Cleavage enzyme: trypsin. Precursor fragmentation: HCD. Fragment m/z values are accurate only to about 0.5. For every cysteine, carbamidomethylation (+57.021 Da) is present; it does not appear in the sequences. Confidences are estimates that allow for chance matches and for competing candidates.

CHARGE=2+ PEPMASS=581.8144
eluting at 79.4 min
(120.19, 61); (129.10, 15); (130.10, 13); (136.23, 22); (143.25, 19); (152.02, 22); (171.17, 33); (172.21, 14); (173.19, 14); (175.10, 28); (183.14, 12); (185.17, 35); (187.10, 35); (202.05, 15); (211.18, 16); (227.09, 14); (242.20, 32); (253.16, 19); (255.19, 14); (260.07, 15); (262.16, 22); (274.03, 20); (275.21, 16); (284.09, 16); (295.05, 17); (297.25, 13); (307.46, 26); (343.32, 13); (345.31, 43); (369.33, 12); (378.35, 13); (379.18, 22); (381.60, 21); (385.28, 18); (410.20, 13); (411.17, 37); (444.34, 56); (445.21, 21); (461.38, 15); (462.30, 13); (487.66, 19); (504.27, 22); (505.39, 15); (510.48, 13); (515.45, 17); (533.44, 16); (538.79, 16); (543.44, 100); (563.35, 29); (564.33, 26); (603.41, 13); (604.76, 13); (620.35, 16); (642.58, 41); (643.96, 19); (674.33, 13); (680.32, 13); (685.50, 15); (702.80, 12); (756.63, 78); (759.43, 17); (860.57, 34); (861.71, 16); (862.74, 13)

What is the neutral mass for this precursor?
Taking the proton mass 1.00728 off the m/z and then multiplying by 2 gives 1161.614 Da.

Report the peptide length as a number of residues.
Residue count: 11.

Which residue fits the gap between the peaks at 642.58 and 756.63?
The gap equals 114.05 and corresponds to asparagine (N), which has a residue mass of 114.04.

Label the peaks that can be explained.
543.44 y5, 756.63 y7, 120.19 Imm-F, 444.34 y4, 345.31 y3, 642.58 y6, 185.17 b2-H2O, 242.20 b3-H2O, 175.10 y1 or a2, 504.27 b5-NH3, 379.18 a4 or y7^2, 445.21 y4 M+1, 620.35 b6, 260.07 b3, 603.41 b6-NH3

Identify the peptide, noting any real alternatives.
{"DSGFNVVVGLR": "firm"}

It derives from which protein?
Ketol-acid reductoisomerase (NADP(+)) (ilvC, Q9RU74), residues 39 to 49.